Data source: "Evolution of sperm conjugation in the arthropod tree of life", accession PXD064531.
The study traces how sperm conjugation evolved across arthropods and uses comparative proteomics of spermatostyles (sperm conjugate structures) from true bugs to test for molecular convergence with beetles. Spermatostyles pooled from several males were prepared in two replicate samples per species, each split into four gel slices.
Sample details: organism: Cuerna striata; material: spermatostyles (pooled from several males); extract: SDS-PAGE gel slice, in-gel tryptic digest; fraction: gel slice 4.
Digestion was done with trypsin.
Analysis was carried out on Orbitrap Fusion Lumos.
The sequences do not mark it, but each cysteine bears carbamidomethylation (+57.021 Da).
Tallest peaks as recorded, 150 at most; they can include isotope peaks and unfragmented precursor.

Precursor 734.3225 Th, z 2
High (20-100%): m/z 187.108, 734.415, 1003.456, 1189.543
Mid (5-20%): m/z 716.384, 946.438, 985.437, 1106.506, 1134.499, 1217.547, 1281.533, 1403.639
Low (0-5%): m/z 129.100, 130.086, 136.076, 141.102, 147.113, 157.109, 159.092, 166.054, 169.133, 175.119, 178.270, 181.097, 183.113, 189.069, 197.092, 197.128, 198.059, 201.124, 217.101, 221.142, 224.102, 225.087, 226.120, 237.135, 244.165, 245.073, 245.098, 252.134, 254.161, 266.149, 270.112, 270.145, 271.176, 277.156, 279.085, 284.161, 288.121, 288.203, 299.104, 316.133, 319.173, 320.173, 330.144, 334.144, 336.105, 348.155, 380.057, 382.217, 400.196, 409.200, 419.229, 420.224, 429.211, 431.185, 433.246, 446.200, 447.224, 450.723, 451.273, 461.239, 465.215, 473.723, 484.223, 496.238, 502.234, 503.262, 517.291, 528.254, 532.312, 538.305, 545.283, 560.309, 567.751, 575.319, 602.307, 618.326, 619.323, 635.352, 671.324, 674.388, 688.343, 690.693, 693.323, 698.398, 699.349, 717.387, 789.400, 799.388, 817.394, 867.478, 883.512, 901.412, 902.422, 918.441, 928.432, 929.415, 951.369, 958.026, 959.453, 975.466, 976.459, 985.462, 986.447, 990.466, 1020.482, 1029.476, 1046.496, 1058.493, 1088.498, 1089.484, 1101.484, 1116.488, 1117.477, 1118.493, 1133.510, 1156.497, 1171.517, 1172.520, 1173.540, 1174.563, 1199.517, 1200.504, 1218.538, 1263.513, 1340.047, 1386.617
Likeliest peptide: RPQYGNTEGMM(ox)PA, probability 99%
Modifications: oxidation on M11
Chemical formula: C60H94N18O21S2
Calculated monoisotopic mass: 1466.6282 Da
Precursor mass error: +1.5 ppm
Share of listed intensity explained: 37%
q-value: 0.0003
Measured neutral mass: 1466.630 Da
Order not fixed by the main ion series: R1-P2, N6-T7, P12-A13
Peak annotations:
* 187.108 = y2
* 334.144 = y3
* 254.161 = b2
* 382.217 = b3
* 545.283 = b4
* 602.307 = b5
* 817.394 = b7
* 409.200 = b7²⁺
* 946.438 = b8
* 473.723 = b8²⁺
* 1003.456 = b9
* 502.234 = b9²⁺
* 1134.499 = b10
* 567.751 = b10²⁺
* 1281.533 = b11
* 270.145 = y3-CH4SO
* 316.133 = y3-H2O
* 237.135 = b2-NH3
* 528.254 = b4-NH3
* 799.388 = b7-H2O
* 400.196 = b7-H2O²⁺
* 928.432 = b8-H2O
* 929.415 = b8-NH3
* 1116.488 = b10-H2O
* 1117.477 = b10-NH3
* 1263.513 = b11-H2O
* 517.291 = a4
* 789.400 = a7
* 918.441 = a8
* 975.466 = a9
* 1106.506 = a10
* 189.069 = GM internal
* 217.101 = M(ox)P-CO internal
* 226.120 = PQ internal
* 245.098 = M(ox)P internal
* 279.085 = MM(ox) internal
* 288.121 = TEG internal
* 336.105 = GMM(ox) internal
* 446.200 = PQYG internal
* 136.076 = imm. Y